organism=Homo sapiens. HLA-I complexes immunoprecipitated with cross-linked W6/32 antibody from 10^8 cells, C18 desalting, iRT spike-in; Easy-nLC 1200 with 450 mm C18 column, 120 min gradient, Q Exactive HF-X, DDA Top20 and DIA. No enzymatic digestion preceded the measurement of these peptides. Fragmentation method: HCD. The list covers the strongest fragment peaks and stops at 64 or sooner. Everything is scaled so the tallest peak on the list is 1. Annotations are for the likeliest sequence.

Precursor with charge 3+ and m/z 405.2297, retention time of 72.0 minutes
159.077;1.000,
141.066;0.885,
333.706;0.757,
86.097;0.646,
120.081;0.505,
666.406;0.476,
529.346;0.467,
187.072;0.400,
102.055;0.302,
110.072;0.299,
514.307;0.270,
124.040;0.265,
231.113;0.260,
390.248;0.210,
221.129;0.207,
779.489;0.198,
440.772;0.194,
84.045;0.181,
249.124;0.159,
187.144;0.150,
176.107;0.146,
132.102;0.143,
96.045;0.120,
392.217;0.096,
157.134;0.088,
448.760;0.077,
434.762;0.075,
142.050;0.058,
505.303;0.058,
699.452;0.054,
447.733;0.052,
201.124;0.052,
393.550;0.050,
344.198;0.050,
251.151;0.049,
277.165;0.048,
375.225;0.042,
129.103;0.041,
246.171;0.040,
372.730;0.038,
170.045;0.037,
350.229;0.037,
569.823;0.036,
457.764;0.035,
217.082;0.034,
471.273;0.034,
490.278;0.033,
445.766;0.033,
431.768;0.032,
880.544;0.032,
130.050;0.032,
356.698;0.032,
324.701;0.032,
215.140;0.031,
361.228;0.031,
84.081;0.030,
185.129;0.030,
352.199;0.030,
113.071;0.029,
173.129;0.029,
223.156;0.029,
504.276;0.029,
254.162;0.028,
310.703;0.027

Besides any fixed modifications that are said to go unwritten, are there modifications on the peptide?
No, none.

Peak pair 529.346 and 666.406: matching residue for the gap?
Subtraction gives 137.060, which matches the residue mass of histidine (H) (137.059).

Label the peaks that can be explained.
132.102 y1 | 529.346 y5 | 666.406 y6 | 333.706 y6(2+) | 779.489 y7 | 390.248 y7(2+) | 880.544 y8 | 440.772 y8(2+) | 514.307 y9(2+) | 187.072 b2 | 431.768 y8-H2O(2+) | 505.303 y9-H2O(2+) | 569.823 y10-H2O(2+) | 159.077 a2 | 157.134 int AI-CO | 185.129 int AI | 187.144 int TL-CO | 215.140 int TL | 221.129 int FT-CO | 223.156 int LH-CO | 231.113 int FT-H2O | 249.124 int FT | 251.151 int LH | 352.199 int TLH | 84.045 immonium E-H2O | 86.097 immonium L/I | 102.055 immonium E | 110.072 immonium H | 120.081 immonium F

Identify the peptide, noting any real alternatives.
{"GEFTLHGRAIL": 0.99}